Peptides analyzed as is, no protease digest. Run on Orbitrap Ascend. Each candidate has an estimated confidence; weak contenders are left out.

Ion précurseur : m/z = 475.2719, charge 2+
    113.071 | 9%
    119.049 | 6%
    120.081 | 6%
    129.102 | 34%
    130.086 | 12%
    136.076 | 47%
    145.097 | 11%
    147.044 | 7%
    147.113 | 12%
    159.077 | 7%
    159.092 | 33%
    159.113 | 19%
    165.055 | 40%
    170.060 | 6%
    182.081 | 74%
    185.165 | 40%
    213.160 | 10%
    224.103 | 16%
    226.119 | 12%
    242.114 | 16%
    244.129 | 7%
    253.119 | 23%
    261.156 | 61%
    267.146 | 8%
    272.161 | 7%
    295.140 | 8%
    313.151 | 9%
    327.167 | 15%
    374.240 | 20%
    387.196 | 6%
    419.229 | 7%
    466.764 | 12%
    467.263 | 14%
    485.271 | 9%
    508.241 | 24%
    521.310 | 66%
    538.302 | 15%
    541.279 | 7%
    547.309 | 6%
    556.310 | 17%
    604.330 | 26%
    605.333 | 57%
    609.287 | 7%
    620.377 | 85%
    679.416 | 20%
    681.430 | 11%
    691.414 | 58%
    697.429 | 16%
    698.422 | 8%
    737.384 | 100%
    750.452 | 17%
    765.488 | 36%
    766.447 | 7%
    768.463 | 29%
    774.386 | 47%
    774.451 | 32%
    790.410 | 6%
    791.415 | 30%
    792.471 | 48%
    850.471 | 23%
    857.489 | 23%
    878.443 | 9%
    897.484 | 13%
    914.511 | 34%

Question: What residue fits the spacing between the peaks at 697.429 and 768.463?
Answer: The two peaks differ by 71.034; this matches alanine (A), residue mass 71.037.

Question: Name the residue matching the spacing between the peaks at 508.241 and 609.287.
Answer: Gap 101.046: threonine (T), residue mass 101.048.

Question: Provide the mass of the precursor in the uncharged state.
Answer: 948.529 Da, which is the difference m/z − 1.00728 multiplied by 2.

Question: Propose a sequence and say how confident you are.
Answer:
#1 VLKTPSAAY, secure

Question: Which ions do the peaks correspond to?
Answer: immonium Y at 136.076 | y1 at 182.081 | a2 at 185.165 | b2 at 213.160 | y2 at 253.119 | internal-PSAA at 327.167 | parent-NH3^2+ at 466.764 | y5 at 508.241 | y6 at 609.287 | b7-H2O at 679.416 | b7 at 697.429 | y7 at 737.384 | b8-H2O at 750.452 | b8 at 768.463 | y8 at 850.471
Probably mixed in: GTTAVFINK (2+, m/z 475.77): y1 at 147.113 | b2 at 159.077 | y2 at 261.156 | y3 at 374.240 | y4 at 521.310 | y5 at 620.377 | y6 at 691.414